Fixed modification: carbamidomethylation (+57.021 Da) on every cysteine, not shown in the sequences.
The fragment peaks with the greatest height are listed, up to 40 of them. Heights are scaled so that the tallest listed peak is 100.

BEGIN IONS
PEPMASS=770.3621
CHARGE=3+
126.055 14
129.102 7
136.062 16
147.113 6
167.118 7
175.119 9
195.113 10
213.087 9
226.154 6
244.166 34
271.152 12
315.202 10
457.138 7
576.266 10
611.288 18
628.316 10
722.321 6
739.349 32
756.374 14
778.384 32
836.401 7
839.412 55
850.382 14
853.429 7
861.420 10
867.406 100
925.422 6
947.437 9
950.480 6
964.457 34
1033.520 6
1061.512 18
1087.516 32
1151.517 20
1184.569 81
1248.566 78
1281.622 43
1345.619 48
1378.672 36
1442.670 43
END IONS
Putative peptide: GGRPNEQQPPPPEM[Oxidation]PSW[Trp->Kynurenin]TQR [85%]; something else [15%]
Modifications: oxidation on M14 and oxidation to kynurenine on W17
Elemental formula: C97H149N31O33S
Cleavages seen: 11 of 19
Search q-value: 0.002
Precursor neutral mass: 2308.064 Da
Order not shown by the fragments: G1-R3, P4-E6, P15-Q19
Labelled peaks: internal-PP-CO at 167.118 | y1 at 175.119 | internal-PP at 195.113 | b3 at 271.152 | y9 2+ at 576.266 | b6 at 611.288 | b12 2+ at 628.316 | b7-NH3 at 722.321 | b7 at 739.349 | y6 at 778.384 | a8 at 839.412 | b8-NH3 at 850.382 | y7-CH4SO at 861.420 | b8 at 867.406 | y7 at 925.422 | b9-NH3 at 947.437 | b9 at 964.457 | a10 at 1033.520 | b10 at 1061.512 | y9-CH4SO at 1087.516 | y9 at 1151.517 | y10-CH4SO at 1184.569 | y10 at 1248.566 | y11-CH4SO at 1281.622 | y11 at 1345.619 | y12-CH4SO at 1378.672 | y12 at 1442.670

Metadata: Species listed for the study: Spodoptera frugiperda and Trichoplusia ni. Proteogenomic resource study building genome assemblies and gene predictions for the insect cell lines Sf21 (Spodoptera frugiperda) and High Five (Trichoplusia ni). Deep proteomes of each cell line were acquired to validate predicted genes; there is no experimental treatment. Conditions of this sample: strain: Sf21; material: cells; extract: tryptic peptides, high pH reversed-phase prefractionated; method: MaxQuant Andromeda peak list, HCD FTMS. The enzyme used for digestion was trypsin. Multiply charged fragments may be listed at their singly charged m/z, since the data were charge-deconvoluted.